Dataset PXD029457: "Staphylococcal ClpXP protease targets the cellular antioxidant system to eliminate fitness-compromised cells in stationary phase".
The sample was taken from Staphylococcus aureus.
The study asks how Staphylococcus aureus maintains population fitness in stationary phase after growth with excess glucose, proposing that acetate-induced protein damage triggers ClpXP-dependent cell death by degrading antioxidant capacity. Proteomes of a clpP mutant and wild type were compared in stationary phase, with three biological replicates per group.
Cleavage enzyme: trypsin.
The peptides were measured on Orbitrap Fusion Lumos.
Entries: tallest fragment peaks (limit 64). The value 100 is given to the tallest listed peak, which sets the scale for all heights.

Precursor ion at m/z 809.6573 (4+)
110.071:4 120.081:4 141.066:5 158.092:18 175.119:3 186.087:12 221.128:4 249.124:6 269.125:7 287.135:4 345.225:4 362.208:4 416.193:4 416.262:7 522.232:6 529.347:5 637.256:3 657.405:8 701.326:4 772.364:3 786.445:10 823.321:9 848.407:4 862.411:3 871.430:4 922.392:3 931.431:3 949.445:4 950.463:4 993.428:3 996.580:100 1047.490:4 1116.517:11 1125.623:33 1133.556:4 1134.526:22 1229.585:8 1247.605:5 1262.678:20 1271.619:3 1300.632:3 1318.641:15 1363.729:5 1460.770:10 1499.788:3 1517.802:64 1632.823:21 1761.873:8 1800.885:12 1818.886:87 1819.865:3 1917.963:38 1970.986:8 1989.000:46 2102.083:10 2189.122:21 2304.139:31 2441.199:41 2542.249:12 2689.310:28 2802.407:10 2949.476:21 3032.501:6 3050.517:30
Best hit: NATFIFTHDSIAVGEDGPTHEPIEQLAGLR [0.99]
Formula: C143H219N39O47 | Calculated mass: 3234.5946 Da | Mass error: +1.7 ppm | Intensity explained: 93% | Cleavages seen: 26 of 29 | From protein: Transketolase (tkt, P66962) | Location: 453-482 | Taxon: Staphylococcus aureus | Observed mass: 3234.600 Da | Specificity: one end was not made by the enzyme
Annotation:
y_1: 175.12
y_3: 345.23
y_4: 416.26
y_5: 529.35
y_6: 657.41
y_7: 786.45
y_9: 996.58
y_10: 1125.62
y_11: 1262.68
y_12: 1363.73
y_13: 1460.77
y_14: 1517.80
y_15: 1632.82
y_16: 1761.87
y_17: 1818.89
y_18: 1917.96
y_19: 1989.00
y_20: 2102.08
y_21: 2189.12
y_22: 2304.14
y_23: 2441.20
y_24: 2542.25
y_24++: 1271.62
y_25: 2689.31
y_26: 2802.41
y_27: 2949.48
y_28: 3050.52
b_2: 186.09
b_3: 287.14
b_9: 1047.49
b_10: 1134.53
b_11: 1247.61
b_12: 1318.64
y_14-H2O: 1499.79
y_17-H2O: 1800.89
y_19-H2O: 1970.99
y_28-H2O: 3032.50
b_3-H2O: 269.13
b_4-H2O: 416.19
b_10-H2O: 1116.52
b_11-H2O: 1229.59
b_12-H2O: 1300.63
a_2: 158.09
int(TF-CO): 221.13
int(TF): 249.12
int(TFI): 362.21
imm(H): 110.07
imm(F): 120.08